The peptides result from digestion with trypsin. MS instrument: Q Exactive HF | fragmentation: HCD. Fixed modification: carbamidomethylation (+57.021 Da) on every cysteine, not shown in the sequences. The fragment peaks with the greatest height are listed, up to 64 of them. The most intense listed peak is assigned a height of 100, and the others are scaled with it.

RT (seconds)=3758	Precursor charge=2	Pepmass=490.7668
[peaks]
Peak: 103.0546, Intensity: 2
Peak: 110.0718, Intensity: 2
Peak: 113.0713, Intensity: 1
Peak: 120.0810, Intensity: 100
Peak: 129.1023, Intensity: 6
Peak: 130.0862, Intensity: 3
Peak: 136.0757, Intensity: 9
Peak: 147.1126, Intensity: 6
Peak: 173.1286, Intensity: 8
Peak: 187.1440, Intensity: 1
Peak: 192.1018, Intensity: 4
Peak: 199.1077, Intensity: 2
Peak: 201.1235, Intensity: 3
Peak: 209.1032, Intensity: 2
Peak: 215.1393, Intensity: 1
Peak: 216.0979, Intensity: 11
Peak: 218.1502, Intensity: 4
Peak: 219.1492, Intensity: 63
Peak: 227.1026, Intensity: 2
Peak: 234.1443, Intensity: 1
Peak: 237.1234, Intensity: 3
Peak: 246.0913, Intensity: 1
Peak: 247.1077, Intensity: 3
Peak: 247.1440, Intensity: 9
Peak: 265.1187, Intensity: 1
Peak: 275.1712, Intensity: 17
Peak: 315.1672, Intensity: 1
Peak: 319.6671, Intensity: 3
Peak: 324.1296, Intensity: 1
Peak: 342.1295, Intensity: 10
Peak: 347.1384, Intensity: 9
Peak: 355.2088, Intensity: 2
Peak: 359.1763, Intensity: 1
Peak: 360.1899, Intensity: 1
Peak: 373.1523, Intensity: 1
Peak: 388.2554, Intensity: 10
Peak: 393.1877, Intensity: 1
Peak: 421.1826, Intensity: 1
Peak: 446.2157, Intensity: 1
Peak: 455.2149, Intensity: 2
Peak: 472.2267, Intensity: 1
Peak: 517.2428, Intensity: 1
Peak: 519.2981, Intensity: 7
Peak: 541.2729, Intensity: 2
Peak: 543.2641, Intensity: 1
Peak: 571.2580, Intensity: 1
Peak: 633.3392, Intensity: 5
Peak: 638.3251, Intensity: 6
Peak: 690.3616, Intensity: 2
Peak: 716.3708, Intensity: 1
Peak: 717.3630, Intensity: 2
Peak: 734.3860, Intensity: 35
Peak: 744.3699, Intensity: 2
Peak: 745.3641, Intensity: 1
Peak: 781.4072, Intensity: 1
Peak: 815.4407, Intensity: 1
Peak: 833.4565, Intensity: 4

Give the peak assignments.
* 147.1126 = y1
* 218.1502 = y2
* 275.1712 = y3
* 388.2554 = y4
* 519.2981 = y5
* 633.3392 = y6
* 734.3860 = y7
* 833.4565 = y8
* 247.1440 = b2
* 129.1023 = y1-H2O
* 130.0862 = y1-NH3
* 201.1235 = y2-NH3
* 716.3708 = y7-H2O
* 717.3630 = y7-NH3
* 815.4407 = y8-H2O
* 745.3641 = b7-H2O
* 219.1492 = a2
* 216.0979 = internal TN
* 246.0913 = internal NM
* 315.1672 = internal VTN
* 347.1384 = internal TNM
* 359.1763 = internal NML
* 120.0810 = immonium F

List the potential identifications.
FVTNMLGAK
Est. probability: 99%